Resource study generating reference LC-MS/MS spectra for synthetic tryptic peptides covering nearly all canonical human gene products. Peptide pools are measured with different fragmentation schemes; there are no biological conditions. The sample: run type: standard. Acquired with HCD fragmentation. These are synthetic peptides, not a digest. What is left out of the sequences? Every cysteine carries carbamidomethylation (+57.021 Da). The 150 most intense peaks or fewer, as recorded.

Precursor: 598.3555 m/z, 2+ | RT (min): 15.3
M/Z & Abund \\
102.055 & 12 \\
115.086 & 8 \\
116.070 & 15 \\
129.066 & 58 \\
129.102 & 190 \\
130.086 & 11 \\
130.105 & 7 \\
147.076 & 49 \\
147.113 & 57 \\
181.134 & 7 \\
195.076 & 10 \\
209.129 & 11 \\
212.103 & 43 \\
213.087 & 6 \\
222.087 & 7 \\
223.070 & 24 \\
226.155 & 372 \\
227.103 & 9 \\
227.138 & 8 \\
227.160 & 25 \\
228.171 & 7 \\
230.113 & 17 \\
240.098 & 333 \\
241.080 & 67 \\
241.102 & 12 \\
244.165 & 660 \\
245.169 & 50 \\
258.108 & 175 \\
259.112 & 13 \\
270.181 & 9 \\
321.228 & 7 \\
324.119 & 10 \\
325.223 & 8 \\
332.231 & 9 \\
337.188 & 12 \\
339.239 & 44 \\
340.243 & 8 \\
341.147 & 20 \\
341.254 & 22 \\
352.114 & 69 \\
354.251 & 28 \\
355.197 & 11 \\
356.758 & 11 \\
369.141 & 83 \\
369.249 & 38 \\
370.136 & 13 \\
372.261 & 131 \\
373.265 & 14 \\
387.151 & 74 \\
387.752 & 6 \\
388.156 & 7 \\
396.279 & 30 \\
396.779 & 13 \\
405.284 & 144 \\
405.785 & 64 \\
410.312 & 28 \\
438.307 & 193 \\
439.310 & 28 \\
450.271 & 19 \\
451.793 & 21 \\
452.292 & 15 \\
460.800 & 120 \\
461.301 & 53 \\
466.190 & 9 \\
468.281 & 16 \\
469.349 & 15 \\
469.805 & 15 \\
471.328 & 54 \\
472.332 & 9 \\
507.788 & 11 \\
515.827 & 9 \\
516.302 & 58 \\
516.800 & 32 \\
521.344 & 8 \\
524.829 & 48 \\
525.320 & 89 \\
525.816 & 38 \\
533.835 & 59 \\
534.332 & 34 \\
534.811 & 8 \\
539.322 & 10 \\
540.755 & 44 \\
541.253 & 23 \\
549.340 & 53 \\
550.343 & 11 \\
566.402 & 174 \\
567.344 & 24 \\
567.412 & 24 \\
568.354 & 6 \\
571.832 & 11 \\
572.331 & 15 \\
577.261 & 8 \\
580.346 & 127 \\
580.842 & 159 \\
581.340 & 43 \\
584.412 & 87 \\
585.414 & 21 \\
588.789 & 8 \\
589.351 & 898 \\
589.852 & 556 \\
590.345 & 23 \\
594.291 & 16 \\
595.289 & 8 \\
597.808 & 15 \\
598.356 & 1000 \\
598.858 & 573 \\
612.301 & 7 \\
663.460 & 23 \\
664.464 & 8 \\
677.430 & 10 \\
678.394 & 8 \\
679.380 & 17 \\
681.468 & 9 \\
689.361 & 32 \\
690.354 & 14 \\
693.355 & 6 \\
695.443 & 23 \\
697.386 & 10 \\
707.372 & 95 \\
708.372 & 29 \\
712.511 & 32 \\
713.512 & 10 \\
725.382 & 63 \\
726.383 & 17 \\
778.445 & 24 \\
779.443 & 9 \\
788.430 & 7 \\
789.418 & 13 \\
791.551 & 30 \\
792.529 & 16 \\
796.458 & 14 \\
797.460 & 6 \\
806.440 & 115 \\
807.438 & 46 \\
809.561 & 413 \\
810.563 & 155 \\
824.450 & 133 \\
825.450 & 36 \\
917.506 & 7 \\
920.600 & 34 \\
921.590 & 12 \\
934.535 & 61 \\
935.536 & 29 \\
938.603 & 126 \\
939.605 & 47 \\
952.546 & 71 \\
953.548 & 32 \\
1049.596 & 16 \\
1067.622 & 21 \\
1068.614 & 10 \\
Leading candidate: EQEPKLVKPK (prob. 0.99)
Mods: none
Monoisotopic mass: 1194.6972 Da
Matched intensity: 85%
Observed mass: 1194.696 Da
Residues the ladder does not order: none
Annotated peaks:
mz,ion
147.113,y1
244.165,y2
372.261,y3
471.328,y4
584.412,y5
712.511,y6
356.758,y6++
809.561,y7
405.284,y7++
938.603,y8
469.805,y8++
533.835,y9++
258.108,b2
387.151,b3
612.301,b5
725.382,b6
824.450,b7
952.546,b8
1049.596,b9
129.102,y1-H2O
130.086,y1-NH3
226.155,y2-H2O
227.138,y2-NH3
354.251,y3-H2O
792.529,y7-NH3
920.600,y8-H2O
460.800,y8-H2O++
524.829,y9-H2O++
525.320,y9-NH3++
240.098,b2-H2O
241.080,b2-NH3
369.141,b3-H2O
466.190,b4-H2O
594.291,b5-H2O
707.372,b6-H2O
806.440,b7-H2O
934.535,b8-H2O
516.302,b9-H2O++
102.055,a1
230.113,a2
697.386,a6
796.458,a7
589.351,precursor-H2O++
598.356,precursor++
227.103,int. EP
228.171,int. VK
325.223,int. VKP
337.188,int. EPK-H2O
339.239,int. PKL
341.254,int. KLV
355.197,int. EPK
438.307,int. PKLV
468.281,int. EPKL
469.349,int. KLVK
566.402,int. PKLVK
663.460,int. PKLVKP
130.105,y1-H2O isotope
227.160,y2-H2O isotope
241.102,b2-H2O isotope
245.169,y2 isotope
259.112,b2 isotope
340.243,int. PKL isotope
373.265,y3 isotope
388.156,b3 isotope
405.785,y7++ isotope
439.310,int. PKLV isotope
461.301,y8-H2O++ isotope
472.332,y4 isotope
516.800,b9-H2O++ isotope
534.332,y9++ isotope
585.414,y5 isotope
589.852,precursor-H2O++ isotope
595.289,b5-H2O isotope
598.858,precursor++ isotope
664.464,int. PKLVKP isotope
708.372,b6-H2O isotope
713.512,y6 isotope
726.383,b6 isotope
797.460,a7 isotope
807.438,b7-H2O isotope
810.563,y7 isotope
825.450,b7 isotope
935.536,b8-H2O isotope
939.605,y8 isotope
953.548,b8 isotope